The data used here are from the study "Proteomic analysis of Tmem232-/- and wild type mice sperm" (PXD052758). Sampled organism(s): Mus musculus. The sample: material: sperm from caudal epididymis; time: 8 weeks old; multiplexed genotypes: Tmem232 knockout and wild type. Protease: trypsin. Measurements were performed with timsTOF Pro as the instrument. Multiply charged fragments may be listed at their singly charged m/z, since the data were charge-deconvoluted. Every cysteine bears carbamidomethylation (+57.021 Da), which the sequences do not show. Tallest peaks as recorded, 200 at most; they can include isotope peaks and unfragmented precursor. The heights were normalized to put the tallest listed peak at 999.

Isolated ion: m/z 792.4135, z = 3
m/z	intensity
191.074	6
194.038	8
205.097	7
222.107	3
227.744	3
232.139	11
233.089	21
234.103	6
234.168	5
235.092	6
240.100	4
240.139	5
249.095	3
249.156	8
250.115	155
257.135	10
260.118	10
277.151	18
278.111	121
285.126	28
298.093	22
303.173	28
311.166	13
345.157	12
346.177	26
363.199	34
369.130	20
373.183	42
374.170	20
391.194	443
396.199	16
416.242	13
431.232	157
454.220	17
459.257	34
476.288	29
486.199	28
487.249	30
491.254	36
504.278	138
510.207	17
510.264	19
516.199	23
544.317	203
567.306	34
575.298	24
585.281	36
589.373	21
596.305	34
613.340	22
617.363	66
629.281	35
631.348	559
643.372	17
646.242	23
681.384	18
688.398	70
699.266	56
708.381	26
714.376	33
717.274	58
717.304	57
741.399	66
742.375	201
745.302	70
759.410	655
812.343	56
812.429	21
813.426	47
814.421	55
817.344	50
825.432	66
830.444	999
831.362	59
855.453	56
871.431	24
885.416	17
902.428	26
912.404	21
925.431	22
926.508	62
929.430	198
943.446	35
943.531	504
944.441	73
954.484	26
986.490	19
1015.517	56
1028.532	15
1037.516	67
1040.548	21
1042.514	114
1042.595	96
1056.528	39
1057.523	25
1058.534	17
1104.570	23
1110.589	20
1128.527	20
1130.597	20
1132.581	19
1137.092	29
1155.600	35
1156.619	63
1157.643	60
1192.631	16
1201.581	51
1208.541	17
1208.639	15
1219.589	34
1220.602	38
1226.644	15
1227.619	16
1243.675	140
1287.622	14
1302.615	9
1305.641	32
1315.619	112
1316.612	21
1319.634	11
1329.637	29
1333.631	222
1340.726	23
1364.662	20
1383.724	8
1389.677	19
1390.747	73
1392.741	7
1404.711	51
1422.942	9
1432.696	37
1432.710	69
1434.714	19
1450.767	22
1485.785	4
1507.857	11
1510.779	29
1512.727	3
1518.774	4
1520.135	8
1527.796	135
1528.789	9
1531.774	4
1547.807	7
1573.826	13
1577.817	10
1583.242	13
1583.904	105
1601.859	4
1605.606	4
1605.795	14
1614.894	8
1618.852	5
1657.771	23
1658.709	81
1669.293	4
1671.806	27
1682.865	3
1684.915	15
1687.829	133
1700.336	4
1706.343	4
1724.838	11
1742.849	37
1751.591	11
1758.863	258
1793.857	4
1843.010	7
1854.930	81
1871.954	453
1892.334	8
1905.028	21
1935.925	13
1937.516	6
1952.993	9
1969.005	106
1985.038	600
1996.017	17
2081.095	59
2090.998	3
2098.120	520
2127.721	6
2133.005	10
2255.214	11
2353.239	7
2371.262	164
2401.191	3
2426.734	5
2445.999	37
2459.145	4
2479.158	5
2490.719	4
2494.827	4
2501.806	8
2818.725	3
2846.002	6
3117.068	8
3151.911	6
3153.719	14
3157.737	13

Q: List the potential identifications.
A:
* NYLLLACHFSNVLAQSIQAGR | firm

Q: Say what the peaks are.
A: 232.139 (y2) | 303.173 (y3) | 431.232 (y4) | 544.317 (y5) | 631.348 (y6) | 759.410 (y7) | 830.444 (y8) | 943.531 (y9) | 1042.595 (y10) | 1156.619 (y11) | 1243.675 (y12) | 1390.747 (y13) | 1527.796 (y14) | 1687.829 (y15) | 1758.863 (y16) | 1871.954 (y17) | 1985.038 (y18) | 2098.120 (y19) | 278.111 (b2) | 391.194 (b3) | 504.278 (b4) | 617.363 (b5) | 688.398 (b6) | 1219.589 (b10) | 1333.631 (b11) | 1432.710 (b12) | 613.340 (y6-H2O) | 741.399 (y7-H2O) | 742.375 (y7-NH3) | 812.429 (y8-H2O) | 813.426 (y8-NH3) | 926.508 (y9-NH3) | 1226.644 (y12-NH3) | 1510.779 (y14-NH3) | 871.431 (y16-NH3++) | 1854.930 (y17-NH3) | 2081.095 (y19-NH3) | 1040.548 (y19-H2O++) | 373.183 (b3-H2O) | 374.170 (b3-NH3) | 487.249 (b4-NH3) | 1201.581 (b10-H2O) | 1315.619 (b11-H2O) | 1028.532 (b18-NH3++) | 250.115 (a2) | 363.199 (a3) | 476.288 (a4) | 589.373 (a5) | 1305.641 (a11) | 1404.711 (a12) | 277.151 (YL internal) | 298.093 (CH internal) | 345.157 (LAC internal) | 369.130 (ACH internal) | 516.199 (ACHF internal) | 1220.602 (b10 isotope) | 1316.612 (b11-H2O isotope) | 1528.789 (y14 isotope)